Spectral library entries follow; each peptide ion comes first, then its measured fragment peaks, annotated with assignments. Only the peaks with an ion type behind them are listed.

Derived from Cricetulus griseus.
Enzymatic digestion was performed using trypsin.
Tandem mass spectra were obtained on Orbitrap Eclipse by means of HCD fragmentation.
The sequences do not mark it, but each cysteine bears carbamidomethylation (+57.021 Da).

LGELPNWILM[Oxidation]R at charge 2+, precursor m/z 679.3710
945.50 / 100.0 y7
300.16 / 80.7 b3
881.50 / 55.1 y7-CH4SO
473.25 / 38.9 y7++
171.11 / 22.7 b2
413.24 / 11.3 b4
385.25 / 11.2 a4
734.40 / 9.6 y5
848.44 / 9.0 y6
529.80 / 8.7 y8++
435.24 / 8.6 y3
548.32 / 8.5 y4
175.12 / 7.3 y1
1058.58 / 6.7 y8
272.16 / 6.3 a3
243.13 / 5.9 int(EL)
212.10 / 5.9 int(PN)
187.07 / 5.1 int(GE)
464.74 / 4.5 y7-NH3++
441.25 / 4.0 y7-CH4SO++
215.14 / 4.0 int(EL-CO)
Assignment confidence: near certain

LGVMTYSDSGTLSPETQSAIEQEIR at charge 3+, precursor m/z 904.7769
945.50 / 100.0 y8
787.43 / 74.4 y6
674.35 / 71.1 y5
700.86 / 68.1 y12++
858.47 / 64.3 y7
1400.70 / 62.9 y12
1174.61 / 38.7 y10
1073.56 / 36.4 y9
545.31 / 33.9 y4
230.11 / 30.2 int(TQ)
227.10 / 28.8 int(PE)
175.12 / 28.5 y1
1094.48 / 25.6 b11-H2O
1312.61 / 25.3 b13
1294.60 / 25.0 b13-H2O
288.20 / 24.0 y2
692.35 / 23.8 y12-H2O++ isotope
270.18 / 21.1 b3
691.85 / 20.2 y12-H2O++
328.15 / 19.3 int(PET)
456.21 / 18.6 int(PETQ)
543.24 / 17.1 int(PETQS)
1487.73 / 16.6 y13
310.14 / 16.5 int(PET-H2O)
1207.57 / 15.8 b12-H2O
744.37 / 15.3 y13++
417.25 / 15.0 y3
1112.49 / 14.5 b11
Assignment confidence: near certain

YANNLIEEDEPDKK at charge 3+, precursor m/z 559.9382
989.44 / 100.0 y8
207.11 / 67.6 a2
1102.53 / 48.5 y9
757.87 / 47.7 y13++
487.29 / 47.4 y4
722.35 / 46.8 y12++
860.40 / 34.6 y7
235.11 / 33.1 b2
275.21 / 32.8 y2
576.28 / 32.0 b5
342.18 / 31.6 int(NNL)
229.09 / 27.9 int(NN)
731.36 / 23.7 y6
971.43 / 20.0 y8-H2O
616.33 / 19.3 y5
341.18 / 19.0 int(PDK)
463.19 / 18.6 b4
147.11 / 17.9 y1
665.33 / 15.9 y11++
413.22 / 14.8 int(ANNL)
551.77 / 14.1 y9++
713.84 / 12.8 y12-NH3++
300.13 / 12.2 int(ANN)
486.22 / 11.7 y8-H2O++
598.32 / 10.8 y5-H2O
Assignment confidence: near certain

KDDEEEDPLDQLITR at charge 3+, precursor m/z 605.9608
861.31 / 100.0 b7
745.42 / 85.6 y6
389.25 / 42.3 y3
630.39 / 37.9 y5
502.34 / 33.8 y4
478.28 / 26.5 y8++
276.17 / 26.3 y2
843.30 / 24.4 b7-H2O
326.17 / 24.2 int(DPL)
175.12 / 19.7 y1
244.13 / 16.5 b2
479.69 / 15.4 b8++
746.28 / 15.0 b6
1071.45 / 14.7 b9
Assignment confidence: near certain